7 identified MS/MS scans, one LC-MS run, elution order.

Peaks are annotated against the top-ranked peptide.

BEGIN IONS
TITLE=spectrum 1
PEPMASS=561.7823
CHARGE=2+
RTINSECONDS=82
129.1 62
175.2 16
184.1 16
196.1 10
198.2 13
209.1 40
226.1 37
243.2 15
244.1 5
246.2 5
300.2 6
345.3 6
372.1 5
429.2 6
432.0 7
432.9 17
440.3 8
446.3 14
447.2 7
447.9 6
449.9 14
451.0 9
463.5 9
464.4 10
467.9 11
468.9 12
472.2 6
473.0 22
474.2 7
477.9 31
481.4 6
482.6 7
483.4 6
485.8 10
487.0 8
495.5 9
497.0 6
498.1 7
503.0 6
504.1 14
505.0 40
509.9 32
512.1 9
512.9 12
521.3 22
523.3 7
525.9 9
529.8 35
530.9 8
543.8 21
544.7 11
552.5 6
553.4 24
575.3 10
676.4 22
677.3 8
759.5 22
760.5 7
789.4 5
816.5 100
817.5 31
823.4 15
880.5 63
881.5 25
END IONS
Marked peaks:
  175.2 y(1)
  226.1 b(2)-17
  243.2 b(2)
  246.2 y(2)
  300.2 b(3)
  345.3 y(3)
  429.2 b(4)-18
  446.3 y(4)
  447.2 b(4)
  505.0 y(9)^2+
  575.3 y(5)
  676.4 y(6)
  823.4 y(7)
  880.5 y(8)
  881.5 y(8) isotope
Plausible peptides: {"NKGM(+15.99)TETVAR": "99%"}
PTMs: oxidation on M4
Bond coverage: 9 of 9
Residues whose order the peaks leave open: none

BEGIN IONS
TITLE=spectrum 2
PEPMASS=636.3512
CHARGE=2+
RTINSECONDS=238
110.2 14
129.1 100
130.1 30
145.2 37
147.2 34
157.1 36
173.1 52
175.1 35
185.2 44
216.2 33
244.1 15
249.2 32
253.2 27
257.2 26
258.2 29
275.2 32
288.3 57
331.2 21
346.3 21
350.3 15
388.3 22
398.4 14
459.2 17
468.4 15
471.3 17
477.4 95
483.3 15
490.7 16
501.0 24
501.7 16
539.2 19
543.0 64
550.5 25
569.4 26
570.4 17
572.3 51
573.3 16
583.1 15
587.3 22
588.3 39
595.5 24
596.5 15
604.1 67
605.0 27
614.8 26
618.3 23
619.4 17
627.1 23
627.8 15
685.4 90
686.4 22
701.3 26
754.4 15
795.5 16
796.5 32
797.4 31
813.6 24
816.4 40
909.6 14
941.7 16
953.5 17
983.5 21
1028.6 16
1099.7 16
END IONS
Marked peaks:
  129.1 y(1)-18
  145.2 a(2)
  147.2 y(1)
  173.1 b(2)
  216.2 a(3)
  244.1 b(3)
  257.2 y(2)-18
  275.2 y(2)
  331.2 b(4)
  346.3 y(3)
  459.2 b(5) or y(4)
  471.3 y(8)^2+
  550.5 y(10)^2+
  569.4 b(6)-18
  587.3 b(6)
  588.3 y(5)
  685.4 y(6)
  686.4 y(6) isotope
  1028.6 y(9)
  1099.7 y(10)
Plausible peptides: {"TAASKQPELAQK": "99%"}
PTMs: none
Bond coverage: 8 of 11
Residues whose order the peaks leave open: T1-A2, K5-Q6, E8-L9

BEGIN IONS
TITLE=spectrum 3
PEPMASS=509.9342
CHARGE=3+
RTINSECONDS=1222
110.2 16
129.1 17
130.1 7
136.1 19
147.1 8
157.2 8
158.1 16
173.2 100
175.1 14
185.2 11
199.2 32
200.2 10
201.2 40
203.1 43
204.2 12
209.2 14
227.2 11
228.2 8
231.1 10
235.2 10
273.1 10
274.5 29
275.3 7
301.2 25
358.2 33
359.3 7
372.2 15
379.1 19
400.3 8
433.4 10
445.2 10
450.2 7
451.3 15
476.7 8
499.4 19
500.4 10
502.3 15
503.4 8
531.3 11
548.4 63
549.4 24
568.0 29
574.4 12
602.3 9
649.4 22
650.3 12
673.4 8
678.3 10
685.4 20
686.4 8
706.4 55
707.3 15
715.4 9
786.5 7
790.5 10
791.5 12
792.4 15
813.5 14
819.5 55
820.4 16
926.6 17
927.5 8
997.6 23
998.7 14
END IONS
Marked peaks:
  110.2 immonium H
  136.1 immonium Y
  157.2 y(1)-18
  158.1 y(1)-17
  175.1 y(1)
  203.1 a(2)
  231.1 b(2)
  358.2 b(6)^2+
  451.3 y(3)
  499.4 y(8)^2+
  531.3 b(4)
  548.4 y(4)
  549.4 y(4) isotope
  568.0 y(9)^2+
  602.3 b(5)
  649.4 y(10)^2+
  685.4 y(5)
  686.4 y(5) isotope
  715.4 b(6)
  813.5 y(6)
  926.6 y(7)
  927.5 y(7) isotope
  997.6 y(8)
  998.7 y(8) isotope
Plausible peptides: {"MVYHALQHPLYR": "99%"}
PTMs: none
Bond coverage: 9 of 11
Residues whose order the peaks leave open: M1-V2, L10-Y11

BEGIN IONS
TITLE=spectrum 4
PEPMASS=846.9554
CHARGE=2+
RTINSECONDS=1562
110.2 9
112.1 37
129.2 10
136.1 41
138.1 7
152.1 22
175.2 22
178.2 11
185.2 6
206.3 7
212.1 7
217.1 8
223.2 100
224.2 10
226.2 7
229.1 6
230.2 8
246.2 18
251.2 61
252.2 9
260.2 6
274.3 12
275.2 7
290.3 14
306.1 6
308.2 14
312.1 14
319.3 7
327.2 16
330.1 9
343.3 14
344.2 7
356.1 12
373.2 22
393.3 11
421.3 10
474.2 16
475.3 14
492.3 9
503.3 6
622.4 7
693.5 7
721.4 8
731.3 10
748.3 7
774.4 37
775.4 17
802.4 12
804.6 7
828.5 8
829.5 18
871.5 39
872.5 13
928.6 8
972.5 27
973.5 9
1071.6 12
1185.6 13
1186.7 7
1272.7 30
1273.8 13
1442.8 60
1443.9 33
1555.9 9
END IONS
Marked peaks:
  175.2 y(1)
  223.2 a(2)
  229.1 y(2)-17
  246.2 y(2)
  251.2 b(2)
  290.3 b(3)-18
  308.2 b(3)
  393.3 a(4)
  421.3 b(4)
  622.4 b(6)
  721.4 b(7)
  774.4 y(7)
  775.4 y(7) isotope
  804.6 b(8)-18
  871.5 y(8)
  872.5 y(8) isotope
  972.5 y(9)
  973.5 y(9) isotope
  1071.6 y(10)
  1185.6 y(11)
  1186.7 y(11) isotope
  1272.7 y(12)
  1273.8 y(12) isotope
  1442.8 y(14)
  1443.9 y(14) isotope
  1555.9 y(15)
Plausible peptides: {"HIGLSNVTPTQVAEAR": "99%"}
PTMs: none
Bond coverage: 11 of 15
Residues whose order the peaks leave open: T10-E14

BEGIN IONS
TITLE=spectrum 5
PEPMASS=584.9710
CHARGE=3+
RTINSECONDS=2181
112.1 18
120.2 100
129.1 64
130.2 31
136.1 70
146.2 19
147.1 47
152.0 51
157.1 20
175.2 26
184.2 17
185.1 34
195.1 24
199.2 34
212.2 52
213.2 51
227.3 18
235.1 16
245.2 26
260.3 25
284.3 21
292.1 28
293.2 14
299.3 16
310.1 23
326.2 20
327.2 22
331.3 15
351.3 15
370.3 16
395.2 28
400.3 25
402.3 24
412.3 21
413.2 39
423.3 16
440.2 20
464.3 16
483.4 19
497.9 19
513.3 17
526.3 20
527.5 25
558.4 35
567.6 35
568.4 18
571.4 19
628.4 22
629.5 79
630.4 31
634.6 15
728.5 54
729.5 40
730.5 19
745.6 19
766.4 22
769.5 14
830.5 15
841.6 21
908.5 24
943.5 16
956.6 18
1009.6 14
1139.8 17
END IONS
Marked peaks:
  120.2 immonium F
  129.1 y(1)-18
  147.1 y(1)
  235.1 a(2)
  245.2 b(2)-18
  351.3 y(3)
  400.3 b(3)
  464.3 y(4)
  513.3 b(4)
  571.4 y(10)^2+
  769.5 y(7)
Plausible peptides: {"FDHLVKEDTGFIGFK": "99%"}
PTMs: none
Bond coverage: 7 of 14
Residues whose order the peaks leave open: F1-H3, K6-D8, T9-F11, G13-F14

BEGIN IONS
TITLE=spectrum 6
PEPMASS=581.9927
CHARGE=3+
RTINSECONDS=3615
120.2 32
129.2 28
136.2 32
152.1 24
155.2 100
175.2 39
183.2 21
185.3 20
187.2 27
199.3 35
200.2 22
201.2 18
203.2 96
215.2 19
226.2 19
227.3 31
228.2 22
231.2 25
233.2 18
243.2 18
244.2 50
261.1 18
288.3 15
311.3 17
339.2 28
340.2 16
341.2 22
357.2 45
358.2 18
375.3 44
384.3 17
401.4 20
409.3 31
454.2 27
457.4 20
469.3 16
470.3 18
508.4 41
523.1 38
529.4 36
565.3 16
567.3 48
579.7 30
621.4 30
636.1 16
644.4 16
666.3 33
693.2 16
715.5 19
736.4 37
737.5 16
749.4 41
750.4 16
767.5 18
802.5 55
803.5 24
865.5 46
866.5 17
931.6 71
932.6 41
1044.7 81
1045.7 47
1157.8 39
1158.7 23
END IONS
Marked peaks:
  175.2 y(1)
  203.2 a(2)
  231.2 b(2)
  288.3 y(2)
  311.3 y(8)^3+
  384.3 y(3)-17
  401.4 y(3)
  457.4 y(8)-18^2+
  523.1 y(9)^2+
  529.4 y(4)
  579.7 y(10)^2+
  636.1 y(11)^2+
  644.4 y(5)
  693.2 y(12)^2+
  715.5 y(6)
  802.5 y(7)
  803.5 y(7) isotope
  931.6 y(8)
  932.6 y(8) isotope
  1044.7 y(9)
  1045.7 y(9) isotope
  1157.8 y(10)
  1158.7 y(10) isotope
Plausible peptides: {"VMENLLLESADKLLR": "99%"}
PTMs: none
Bond coverage: 13 of 14
Residues whose order the peaks leave open: V1-M2

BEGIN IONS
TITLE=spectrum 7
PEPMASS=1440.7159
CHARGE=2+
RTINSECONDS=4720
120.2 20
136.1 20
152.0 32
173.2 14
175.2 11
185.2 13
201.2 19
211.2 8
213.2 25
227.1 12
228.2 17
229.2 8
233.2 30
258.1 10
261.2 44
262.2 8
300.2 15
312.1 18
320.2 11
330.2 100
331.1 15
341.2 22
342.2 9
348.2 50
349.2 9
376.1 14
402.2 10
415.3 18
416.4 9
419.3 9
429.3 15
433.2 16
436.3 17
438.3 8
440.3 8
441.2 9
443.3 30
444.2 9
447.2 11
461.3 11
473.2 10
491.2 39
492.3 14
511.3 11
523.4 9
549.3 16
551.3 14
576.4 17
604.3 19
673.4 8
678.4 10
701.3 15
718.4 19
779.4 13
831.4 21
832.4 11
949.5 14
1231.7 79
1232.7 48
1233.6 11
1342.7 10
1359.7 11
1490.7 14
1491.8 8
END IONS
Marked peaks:
  120.2 immonium F
  136.1 immonium Y
  175.2 y(1)
  233.2 a(2)
  261.2 b(2)
  320.2 a(3)
  330.2 b(3)-18
  348.2 b(3)
  419.3 y(3)-17
  433.2 a(4)
  436.3 y(3)
  443.3 b(4)-18
  444.2 b(4)-18 isotope
  461.3 b(4)
  549.3 y(4)
  678.4 y(5)
  779.4 y(6)
  949.5 y(8)
  1231.7 y(11)
  1232.7 y(11) isotope
  1342.7 y(12)-17
  1359.7 y(12)
  1490.7 y(13)
  1491.8 y(13) isotope
Plausible peptides: {"LFSIVPDYDLNIMQPGQGLTEITC(+57.02)R": "99%"}
PTMs: carbamidomethylation on C24
Bond coverage: 12 of 24
Residues whose order the peaks leave open: L1-F2, V5-I12, P15-Q17, G18-L19, T23-C24

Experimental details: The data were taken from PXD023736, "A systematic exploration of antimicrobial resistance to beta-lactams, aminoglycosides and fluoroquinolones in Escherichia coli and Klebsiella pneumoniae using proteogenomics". Sample organism: Escherichia coli. Clinical Escherichia coli and Klebsiella pneumoniae isolates were profiled by whole genome sequencing, broth microdilution susceptibility testing and shotgun proteomics to see which antimicrobial resistance proteins can be detected by LC-MS/MS and explain resistance to beta-lactams, aminoglycosides and fluoroquinolones. Protein abundances, including porins, were compared between resistant and susceptible isolates. Recorded for this sample: material: cell pellet; medium: Mueller-Hinton II broth; time: overnight culture. Protease: trypsin. Instrument and fragmentation method: Orbitrap Fusion Lumos, HCD. Expect fragment mass errors of up to 0.5 m/z.